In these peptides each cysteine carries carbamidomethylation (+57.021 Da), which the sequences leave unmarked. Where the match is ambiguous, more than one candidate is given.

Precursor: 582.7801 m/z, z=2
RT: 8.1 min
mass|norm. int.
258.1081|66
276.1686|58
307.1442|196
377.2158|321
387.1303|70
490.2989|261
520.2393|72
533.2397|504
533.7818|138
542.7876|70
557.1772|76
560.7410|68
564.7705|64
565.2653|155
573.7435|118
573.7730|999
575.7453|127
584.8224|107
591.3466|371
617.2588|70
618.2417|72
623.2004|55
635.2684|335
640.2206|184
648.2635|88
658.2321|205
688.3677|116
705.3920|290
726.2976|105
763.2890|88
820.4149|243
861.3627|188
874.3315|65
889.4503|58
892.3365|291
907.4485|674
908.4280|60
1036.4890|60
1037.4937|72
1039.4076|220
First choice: QESDNTITTR, probability 0.99
Modified residues: none
Calculated monoisotopic mass: 1163.5418 Da
Backbone bonds with an ion: 8 of 9
Neutral mass: 1163.546 Da
Order not fixed by the main ion series: T9-R10
Peaks accounted for:
mz,ion
258.1081,b2
276.1686,y2
377.2158,y3
490.2989,y4
557.1772,b5-NH3
573.7730,prec-H2O^2+
591.3466,y5
658.2321,b6-NH3
688.3677,y6-NH3
705.3920,y6
820.4149,y7
889.4503,y8-H2O
907.4485,y8
1036.4890,y9
1037.4937,y9 M+1

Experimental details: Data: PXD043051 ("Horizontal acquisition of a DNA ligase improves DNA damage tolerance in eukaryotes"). Sample from Adineta vaga. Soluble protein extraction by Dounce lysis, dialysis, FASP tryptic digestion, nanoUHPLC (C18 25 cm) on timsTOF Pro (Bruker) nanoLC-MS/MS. Sample details: material: whole animal soluble protein extract. The enzyme used for digestion was trypsin. Instrument: timsTOF Pro.